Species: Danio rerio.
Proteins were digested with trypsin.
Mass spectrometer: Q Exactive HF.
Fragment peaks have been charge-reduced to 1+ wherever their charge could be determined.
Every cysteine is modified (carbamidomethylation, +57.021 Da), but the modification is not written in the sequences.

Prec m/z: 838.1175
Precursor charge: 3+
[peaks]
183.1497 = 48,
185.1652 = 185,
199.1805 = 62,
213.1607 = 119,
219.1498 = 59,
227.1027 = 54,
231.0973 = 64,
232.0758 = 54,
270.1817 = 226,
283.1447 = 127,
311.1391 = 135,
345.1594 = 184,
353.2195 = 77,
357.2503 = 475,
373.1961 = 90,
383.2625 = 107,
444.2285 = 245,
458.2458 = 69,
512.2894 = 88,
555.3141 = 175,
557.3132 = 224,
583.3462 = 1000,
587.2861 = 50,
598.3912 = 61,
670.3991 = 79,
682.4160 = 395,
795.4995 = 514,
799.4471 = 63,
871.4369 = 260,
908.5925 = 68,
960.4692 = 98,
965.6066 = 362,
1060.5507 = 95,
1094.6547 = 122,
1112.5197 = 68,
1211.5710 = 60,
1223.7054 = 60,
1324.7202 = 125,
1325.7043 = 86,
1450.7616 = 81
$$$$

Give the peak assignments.
357.2503: y3
583.3462: y5
682.4160: y6
795.4995: y7
908.5925: y8
965.6066: y9
1094.6547: y10
1223.7054: y11
213.1607: b2
373.1961: b3
444.2285: b4
557.3132: b5
670.3991: b6
799.4471: b7
1060.5507: b9
185.1652: a2
227.1027: int. PE
231.0973: int. TE
232.0758: int. CA
345.1594: int. ICA
458.2458: int. ICAI

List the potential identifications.
#1 VICAILENFQTEEGIIVPEPLK, very strong, 99%

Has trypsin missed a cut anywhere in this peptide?
Zero.